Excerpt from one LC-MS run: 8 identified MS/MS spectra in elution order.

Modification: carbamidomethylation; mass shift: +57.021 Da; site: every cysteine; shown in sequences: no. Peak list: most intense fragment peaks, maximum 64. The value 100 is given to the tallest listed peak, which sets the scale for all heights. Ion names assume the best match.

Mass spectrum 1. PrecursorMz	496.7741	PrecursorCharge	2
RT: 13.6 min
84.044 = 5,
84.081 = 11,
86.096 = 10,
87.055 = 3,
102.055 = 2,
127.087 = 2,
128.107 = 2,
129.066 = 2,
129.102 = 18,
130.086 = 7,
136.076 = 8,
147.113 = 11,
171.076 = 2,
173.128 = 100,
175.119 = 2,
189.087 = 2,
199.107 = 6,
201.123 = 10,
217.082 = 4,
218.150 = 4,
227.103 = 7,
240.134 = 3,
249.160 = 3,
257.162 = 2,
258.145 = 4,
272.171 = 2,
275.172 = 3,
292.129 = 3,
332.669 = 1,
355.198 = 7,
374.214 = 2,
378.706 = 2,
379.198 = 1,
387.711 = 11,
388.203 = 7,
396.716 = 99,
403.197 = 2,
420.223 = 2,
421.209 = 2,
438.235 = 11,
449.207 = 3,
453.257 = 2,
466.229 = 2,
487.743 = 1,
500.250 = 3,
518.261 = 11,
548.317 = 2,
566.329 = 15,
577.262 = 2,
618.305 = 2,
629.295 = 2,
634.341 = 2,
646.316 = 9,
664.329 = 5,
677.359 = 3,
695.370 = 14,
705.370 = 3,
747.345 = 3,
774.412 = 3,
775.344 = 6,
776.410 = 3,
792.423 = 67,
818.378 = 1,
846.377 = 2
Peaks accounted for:
ion	m/z
y1+	147.113
y2+	275.172
y3+	438.235
y4+	566.329
y5+	695.370
y6+	792.423
y6++	396.716
y7++	453.257
b2+	201.123
y1-H2O+	129.102
y1-NH3+	130.086
y2-H2O+	257.162
y2-NH3+	258.145
y3-H2O+	420.223
y3-NH3+	421.209
y4-H2O+	548.317
y5-H2O+	677.359
y6-H2O+	774.412
y6-H2O++	387.711
y6-NH3++	388.203
a2+	173.128
internal-PE-CO	199.107
internal-PE	227.103
internal-YQ	292.129
internal-PEK	355.198
internal-PEKY	518.261
internal-PEKYQ	646.316
imm. E-H2O	84.044
imm. K-NH3	84.081
imm. L/I	86.096
imm. E	102.055
imm. Y	136.076
Candidate peptides: {"SLPEKYQK": 0.99}
Intensity explained: 86%
Neutral mass: 991.534 Da

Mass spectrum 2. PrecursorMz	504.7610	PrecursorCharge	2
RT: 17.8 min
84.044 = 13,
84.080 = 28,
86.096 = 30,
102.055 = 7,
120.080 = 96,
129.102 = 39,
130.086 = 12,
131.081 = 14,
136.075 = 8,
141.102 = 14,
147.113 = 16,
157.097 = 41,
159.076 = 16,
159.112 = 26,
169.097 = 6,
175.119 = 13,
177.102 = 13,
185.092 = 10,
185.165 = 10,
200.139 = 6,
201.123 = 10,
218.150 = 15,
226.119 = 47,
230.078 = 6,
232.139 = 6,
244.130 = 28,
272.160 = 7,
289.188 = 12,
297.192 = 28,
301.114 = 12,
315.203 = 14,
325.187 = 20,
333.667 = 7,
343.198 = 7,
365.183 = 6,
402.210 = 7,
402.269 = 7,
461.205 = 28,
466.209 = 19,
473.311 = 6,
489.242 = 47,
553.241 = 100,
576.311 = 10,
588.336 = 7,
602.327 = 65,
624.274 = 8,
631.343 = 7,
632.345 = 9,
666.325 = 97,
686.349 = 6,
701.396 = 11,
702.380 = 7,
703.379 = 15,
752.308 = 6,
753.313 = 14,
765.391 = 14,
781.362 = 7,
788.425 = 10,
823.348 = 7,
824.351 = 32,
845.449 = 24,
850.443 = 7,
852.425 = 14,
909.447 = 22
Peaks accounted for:
ion	m/z
y1+	175.119
y2+	232.139
y4+	466.209
y5+	553.241
y6+	666.325
y6++	333.667
y7+	765.391
y8+	852.425
y9+	909.447
b2+	157.097
b3+	244.130
b4+	343.198
y4-CH4SO+	402.210
y5-CH4SO+	489.242
y6-CH4SO+	602.327
y7-CH4SO+	701.396
y8-CH4SO+	788.425
y9-CH4SO+	845.449
b3-H2O+	226.119
b4-H2O+	325.187
a2+	129.102
a4+	315.203
internal-IS	201.123
imm. L/I	86.096
Candidate peptides: {"VGSVISSM(+15.99)GR": 0.99}
Intensity explained: 55%
Species: Pisum sativum
Neutral mass: 1007.507 Da

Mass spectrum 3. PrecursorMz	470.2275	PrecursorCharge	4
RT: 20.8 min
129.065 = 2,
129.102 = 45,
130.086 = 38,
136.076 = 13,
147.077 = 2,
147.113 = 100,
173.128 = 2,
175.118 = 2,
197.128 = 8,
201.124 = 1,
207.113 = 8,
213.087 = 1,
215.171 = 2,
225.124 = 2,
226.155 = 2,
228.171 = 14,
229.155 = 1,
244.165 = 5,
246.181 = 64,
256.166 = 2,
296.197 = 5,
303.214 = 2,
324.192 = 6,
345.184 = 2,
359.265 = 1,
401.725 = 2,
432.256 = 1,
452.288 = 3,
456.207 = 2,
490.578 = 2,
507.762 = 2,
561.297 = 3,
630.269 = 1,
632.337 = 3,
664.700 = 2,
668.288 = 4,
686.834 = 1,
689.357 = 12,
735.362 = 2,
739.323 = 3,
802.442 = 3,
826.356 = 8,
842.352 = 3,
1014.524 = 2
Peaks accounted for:
ion	m/z
y1+	175.118
y2+	303.214
y3+	432.256
y4+	561.297
y5+	632.337
y6+	689.357
y6++	345.184
y7+	802.442
y7++	401.725
y9+	1014.524
y9++	507.762
y12++	686.834
y13++	735.362
y13+++	490.578
a2+	207.113
imm. Y	136.076
Candidate peptides: {"AYSSPKDDPDLGAEEKR": 0.99}
Intensity explained: 15%
Species: Pisum sativum
Neutral mass: 1876.881 Da

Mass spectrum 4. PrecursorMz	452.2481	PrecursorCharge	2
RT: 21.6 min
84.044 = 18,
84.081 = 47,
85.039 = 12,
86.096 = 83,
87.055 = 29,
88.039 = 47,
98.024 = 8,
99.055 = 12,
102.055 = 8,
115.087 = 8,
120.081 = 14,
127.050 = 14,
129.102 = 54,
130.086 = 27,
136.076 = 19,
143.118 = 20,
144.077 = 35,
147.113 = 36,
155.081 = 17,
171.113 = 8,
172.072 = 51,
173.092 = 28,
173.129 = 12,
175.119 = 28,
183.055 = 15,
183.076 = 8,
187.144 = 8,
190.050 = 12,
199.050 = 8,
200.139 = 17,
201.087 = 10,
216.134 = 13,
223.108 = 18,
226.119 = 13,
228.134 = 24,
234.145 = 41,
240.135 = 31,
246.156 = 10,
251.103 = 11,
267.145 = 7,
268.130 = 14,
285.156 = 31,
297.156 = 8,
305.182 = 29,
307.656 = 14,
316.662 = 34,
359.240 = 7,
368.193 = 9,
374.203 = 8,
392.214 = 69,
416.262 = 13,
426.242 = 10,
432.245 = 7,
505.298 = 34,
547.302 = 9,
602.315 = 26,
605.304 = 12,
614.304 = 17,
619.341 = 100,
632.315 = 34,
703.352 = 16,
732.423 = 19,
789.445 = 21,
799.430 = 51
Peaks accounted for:
ion	m/z
y1+	147.113
y2+	234.145
y3+	305.182
y4+	392.214
y5+	505.298
y6+	619.341
y7+	732.423
y8+	789.445
b2+	172.072
b3+	285.156
y1-H2O+	129.102
y1-NH3+	130.086
y2-H2O+	216.134
y4-H2O+	374.203
y6-NH3+	602.315
b3-H2O+	267.145
b3-NH3+	268.130
a1+	87.055
a2+	144.077
internal-GL-CO	143.118
internal-GL	171.113
internal-LN-CO	200.139
internal-LN	228.134
imm. K-NH3	84.081
imm. L/I	86.096
Candidate peptides: {"NGLNLSASK": 0.99}
Intensity explained: 57%
Species: Pisum sativum
Neutral mass: 902.482 Da

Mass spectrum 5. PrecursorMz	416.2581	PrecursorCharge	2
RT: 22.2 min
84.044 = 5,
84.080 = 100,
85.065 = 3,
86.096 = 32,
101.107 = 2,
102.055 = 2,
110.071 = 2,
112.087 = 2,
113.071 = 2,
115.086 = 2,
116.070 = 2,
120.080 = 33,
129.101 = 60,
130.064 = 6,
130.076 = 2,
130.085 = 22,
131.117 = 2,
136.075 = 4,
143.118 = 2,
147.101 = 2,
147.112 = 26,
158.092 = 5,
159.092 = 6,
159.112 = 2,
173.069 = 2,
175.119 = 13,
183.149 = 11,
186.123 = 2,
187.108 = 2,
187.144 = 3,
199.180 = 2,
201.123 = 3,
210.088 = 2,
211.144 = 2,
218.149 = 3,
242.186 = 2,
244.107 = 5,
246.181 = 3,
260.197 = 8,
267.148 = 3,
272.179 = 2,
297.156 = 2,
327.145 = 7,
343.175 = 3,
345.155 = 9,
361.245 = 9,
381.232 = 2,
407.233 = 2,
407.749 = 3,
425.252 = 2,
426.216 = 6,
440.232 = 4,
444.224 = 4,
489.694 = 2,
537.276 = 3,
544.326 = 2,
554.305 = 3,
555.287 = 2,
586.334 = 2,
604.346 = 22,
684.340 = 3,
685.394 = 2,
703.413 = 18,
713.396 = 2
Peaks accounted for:
ion	m/z
y1+	147.112
y2+	260.197
y3+	361.245
y5+	604.346
y6+	703.413
y1-H2O+	129.101
y1-NH3+	130.085
y2-H2O+	242.186
y5-H2O+	586.334
b2-NH3+	211.144
b5-H2O+	554.305
b5-NH3+	555.287
a1+	101.107
precursor-NH3++	407.749
internal-GWT-H2O	327.145
internal-VGW	343.175
internal-GWT	345.155
internal-VGWT	444.224
imm. K-NH3	84.080
imm. L/I	86.096
imm. W	159.092
Candidate peptides: {"KVGWTIK": 0.99}
Intensity explained: 67%
Species: Pisum sativum
Neutral mass: 830.502 Da

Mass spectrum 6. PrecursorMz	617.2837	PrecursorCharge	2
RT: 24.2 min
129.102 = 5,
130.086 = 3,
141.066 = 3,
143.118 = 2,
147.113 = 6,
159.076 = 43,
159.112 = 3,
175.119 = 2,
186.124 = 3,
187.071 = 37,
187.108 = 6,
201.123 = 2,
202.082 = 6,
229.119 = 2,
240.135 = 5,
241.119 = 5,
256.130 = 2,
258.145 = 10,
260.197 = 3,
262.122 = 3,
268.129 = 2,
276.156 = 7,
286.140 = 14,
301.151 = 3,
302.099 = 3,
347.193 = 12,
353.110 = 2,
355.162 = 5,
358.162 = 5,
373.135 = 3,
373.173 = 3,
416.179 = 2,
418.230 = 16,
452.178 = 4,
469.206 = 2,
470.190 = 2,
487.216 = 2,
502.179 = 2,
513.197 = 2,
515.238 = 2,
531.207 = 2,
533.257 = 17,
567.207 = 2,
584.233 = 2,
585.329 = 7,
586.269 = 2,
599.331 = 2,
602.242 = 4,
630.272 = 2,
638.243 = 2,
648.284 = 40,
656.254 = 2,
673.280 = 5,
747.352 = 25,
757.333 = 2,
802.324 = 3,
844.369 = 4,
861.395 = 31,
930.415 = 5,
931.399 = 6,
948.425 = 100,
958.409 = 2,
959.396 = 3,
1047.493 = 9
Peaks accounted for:
ion	m/z
y1+	147.113
y2+	276.156
y3+	347.193
y4+	418.230
y5+	533.257
y6+	648.284
y7+	747.352
y8+	861.395
y9+	948.425
y10+	1047.493
b2+	187.071
b3+	286.140
b4+	373.173
b5+	487.216
b10+	958.409
y1-H2O+	129.102
y1-NH3+	130.086
y6-H2O+	630.272
y8-NH3+	844.369
y9-H2O+	930.415
y9-NH3+	931.399
b3-H2O+	268.129
b4-H2O+	355.162
b5-H2O+	469.206
b5-NH3+	470.190
a2+	159.076
a3+	258.145
internal-VS-CO	159.112
internal-VS	187.108
internal-SN	202.082
internal-VSN	301.151
internal-DDA	302.099
internal-DDAA	373.135
internal-SNVD	416.179
Candidate peptides: {"DAVSNVDDAAEK": 0.99}
Intensity explained: 84%
Species: Pisum sativum
Neutral mass: 1232.553 Da

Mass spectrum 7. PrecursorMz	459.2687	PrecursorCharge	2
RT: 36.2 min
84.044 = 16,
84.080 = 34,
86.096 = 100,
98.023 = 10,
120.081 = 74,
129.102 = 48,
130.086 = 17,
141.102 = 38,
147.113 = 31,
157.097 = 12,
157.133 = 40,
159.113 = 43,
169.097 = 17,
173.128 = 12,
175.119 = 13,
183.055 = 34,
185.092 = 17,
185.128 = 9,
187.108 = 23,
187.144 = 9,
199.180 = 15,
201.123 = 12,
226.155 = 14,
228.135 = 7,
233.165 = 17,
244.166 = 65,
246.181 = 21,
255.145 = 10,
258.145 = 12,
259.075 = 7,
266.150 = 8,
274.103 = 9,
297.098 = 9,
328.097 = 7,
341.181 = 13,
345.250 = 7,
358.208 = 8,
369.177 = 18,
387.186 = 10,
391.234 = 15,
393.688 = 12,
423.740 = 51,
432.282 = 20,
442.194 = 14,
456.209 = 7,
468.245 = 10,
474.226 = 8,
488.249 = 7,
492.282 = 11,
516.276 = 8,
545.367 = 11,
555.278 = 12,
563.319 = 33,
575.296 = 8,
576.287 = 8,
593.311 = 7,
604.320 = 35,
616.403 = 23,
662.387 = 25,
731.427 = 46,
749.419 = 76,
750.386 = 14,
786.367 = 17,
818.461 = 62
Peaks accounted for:
ion	m/z
y1+	147.113
y2+	246.181
y3+	345.250
y4+	432.282
y5+	545.367
y6+	616.403
y7+	731.427
y8+	818.461
b2+	187.108
y1-H2O+	129.102
y1-NH3+	130.086
b2-H2O+	169.097
b5-H2O+	468.245
b6-H2O+	555.278
a2+	159.113
internal-SDA	274.103
internal-SDAL	387.186
imm. K-NH3	84.080
imm. L/I	86.096
Candidate peptides: {"VSDALSVVK": 0.99}
Intensity explained: 39%
Species: Pisum sativum
Neutral mass: 916.523 Da
Apparently also in the isolation window: APSVATFPK, charge 2, m/z 459.26; its peaks: y2+ 244.166, y3+ 391.234, y4+ 492.282, y5+ 563.319, y6+ 662.387, y7+ 749.419

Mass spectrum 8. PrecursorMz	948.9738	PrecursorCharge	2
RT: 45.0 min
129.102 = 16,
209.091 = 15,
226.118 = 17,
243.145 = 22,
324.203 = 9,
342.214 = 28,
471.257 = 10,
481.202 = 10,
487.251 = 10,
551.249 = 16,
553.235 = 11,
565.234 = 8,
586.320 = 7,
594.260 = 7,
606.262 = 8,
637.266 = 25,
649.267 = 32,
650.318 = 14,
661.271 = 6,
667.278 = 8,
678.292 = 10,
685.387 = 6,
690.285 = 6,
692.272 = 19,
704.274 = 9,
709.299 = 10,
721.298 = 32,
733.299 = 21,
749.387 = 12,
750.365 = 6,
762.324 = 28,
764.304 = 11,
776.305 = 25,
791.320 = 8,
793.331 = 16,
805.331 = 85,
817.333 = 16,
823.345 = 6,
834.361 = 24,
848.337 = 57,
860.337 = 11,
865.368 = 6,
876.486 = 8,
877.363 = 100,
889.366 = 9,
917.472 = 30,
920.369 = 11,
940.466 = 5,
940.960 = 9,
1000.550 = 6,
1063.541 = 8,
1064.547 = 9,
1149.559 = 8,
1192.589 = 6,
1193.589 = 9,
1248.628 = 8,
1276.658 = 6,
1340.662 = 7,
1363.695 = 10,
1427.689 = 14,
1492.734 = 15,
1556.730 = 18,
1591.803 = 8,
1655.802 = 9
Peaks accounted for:
ion	m/z
y4+	551.249
y5+	650.318
y6+	749.387
y9+	1063.541
y10+	1192.589
b2+	243.145
b3+	342.214
b4+	471.257
y1-H2O+	129.102
y4-CH4SO+	487.251
y5-CH4SO+	586.320
y6-CH4SO+	685.387
b2-NH3+	226.118
b3-H2O+	324.203
precursor-NH3++	940.466
precursor-NH3++ 13C	940.960
y9+ 13C	1064.547
Candidate peptides: {"NKVESFESQVVVM(+15.99)QEK": 0.90}
Intensity explained: 20%
Species: Pisum sativum
Neutral mass: 1895.933 Da

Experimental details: The sample analysed here came from Lathyrus oleraceus. The peptides result from digestion with trypsin. The measurements were made on Orbitrap Eclipse.